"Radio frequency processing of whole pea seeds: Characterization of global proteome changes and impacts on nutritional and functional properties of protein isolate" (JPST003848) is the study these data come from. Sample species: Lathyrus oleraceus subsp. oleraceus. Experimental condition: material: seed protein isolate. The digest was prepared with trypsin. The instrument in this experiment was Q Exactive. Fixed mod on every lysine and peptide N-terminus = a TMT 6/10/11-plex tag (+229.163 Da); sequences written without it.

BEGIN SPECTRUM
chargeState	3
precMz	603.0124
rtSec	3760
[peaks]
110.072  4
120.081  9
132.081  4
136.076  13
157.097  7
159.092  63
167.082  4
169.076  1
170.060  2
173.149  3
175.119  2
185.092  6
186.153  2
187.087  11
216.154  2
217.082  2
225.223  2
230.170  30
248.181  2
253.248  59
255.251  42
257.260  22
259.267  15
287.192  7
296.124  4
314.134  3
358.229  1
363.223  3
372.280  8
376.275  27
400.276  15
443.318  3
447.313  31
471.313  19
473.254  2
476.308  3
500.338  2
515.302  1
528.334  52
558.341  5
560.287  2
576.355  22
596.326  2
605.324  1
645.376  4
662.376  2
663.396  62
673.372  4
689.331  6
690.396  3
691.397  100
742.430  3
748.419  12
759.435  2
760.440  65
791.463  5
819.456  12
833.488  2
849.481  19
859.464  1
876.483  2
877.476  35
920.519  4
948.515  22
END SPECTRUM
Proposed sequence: GLAGYWAVPSEAK (near certain)
PTMs: only the fixed ones | Formula: C79[13C]8H133N17[15N]2O22 | Error: +4.0 ppm | Matched intensity: 65% | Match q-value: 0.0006 | Protein: 4-alpha-glucanotransferase (KIW84_052095, A0A9D5ABI3) | Location: 373-385 | Protein's organism: Pisum sativum | Order taken from the database: P9-S10
Peak identities: 136.076 [imm Y] | 157.097 [int PS-CO] | 159.092 [imm W] | 167.082 [int PS-H2O] | 185.092 [int PS] | 217.082 [int SE] | 230.170 [tag ion] | 287.192 [b1] | 296.124 [int PSE-H2O] | 314.134 [int PSE] | 372.280 [a2] | 376.275 [y1] | 400.276 [b2] | 443.318 [a3] | 447.313 [y2] | 471.313 [b3] | 500.338 [a4] | 528.334 [b4] | 558.341 [y3-H2O] | 576.355 [y3] | 645.376 [y4-H2O] | 691.397 [b5] | 742.430 [y5-H2O] | 760.440 [y5] | 849.481 [a6] | 859.464 [b6-H2O] | 877.476 [b6] | 920.519 [a7] | 948.515 [b7]